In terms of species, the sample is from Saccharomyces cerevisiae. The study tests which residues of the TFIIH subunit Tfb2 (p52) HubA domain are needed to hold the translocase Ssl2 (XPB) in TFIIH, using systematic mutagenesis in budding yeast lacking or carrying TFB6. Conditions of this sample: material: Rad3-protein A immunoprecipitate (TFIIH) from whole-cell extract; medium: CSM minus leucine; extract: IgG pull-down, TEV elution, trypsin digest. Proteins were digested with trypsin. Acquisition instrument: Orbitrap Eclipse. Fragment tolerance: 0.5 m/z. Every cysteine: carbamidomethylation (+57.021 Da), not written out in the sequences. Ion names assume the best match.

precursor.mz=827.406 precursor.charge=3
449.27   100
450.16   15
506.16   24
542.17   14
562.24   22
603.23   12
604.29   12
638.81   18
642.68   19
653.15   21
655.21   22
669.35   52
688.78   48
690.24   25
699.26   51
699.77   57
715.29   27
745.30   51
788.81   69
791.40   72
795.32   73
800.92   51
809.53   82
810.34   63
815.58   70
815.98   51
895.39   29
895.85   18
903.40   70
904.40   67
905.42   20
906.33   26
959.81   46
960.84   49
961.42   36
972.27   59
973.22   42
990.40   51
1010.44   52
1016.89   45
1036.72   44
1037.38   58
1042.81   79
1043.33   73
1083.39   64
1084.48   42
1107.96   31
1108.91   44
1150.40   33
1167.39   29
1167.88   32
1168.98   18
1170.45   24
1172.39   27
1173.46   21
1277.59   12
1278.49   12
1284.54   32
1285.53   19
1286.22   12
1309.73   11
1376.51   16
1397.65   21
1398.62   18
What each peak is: y4 = 449.27 | y4+i = 450.16 | y10(2+) = 542.17 | y5 = 562.24 | b12(2+) = 642.68 | b6 = 669.35 | b13-H2O(2+) = 690.24 | b13(2+) = 699.77 | y8 = 895.39 | y17(2+) = 906.33 | b18(2+) = 959.81 | b19(2+) = 1016.89 | y10 = 1083.39 | y10+i = 1084.48 | b22(2+) = 1167.88 | b11 = 1170.45 | b12 = 1284.54 | b12+i = 1285.53 | b13 = 1397.65 | b13+i = 1398.62
Suggested sequence: WIAQGLSDADLNLSTDM[Oxidation]AISNTK (good)
PTMs: oxidation on M17
Molecular formula: C105H170N28O39S
Theoretical neutral mass: 2479.1901 Da
Bond coverage: 8 of 22
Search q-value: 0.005
Taxon: Saccharomyces cerevisiae
Measured neutral mass: 2479.196 Da
Order not fixed by the main ion series: W1-L6, S7-L11, S14-T15, D16-A18, S20-T22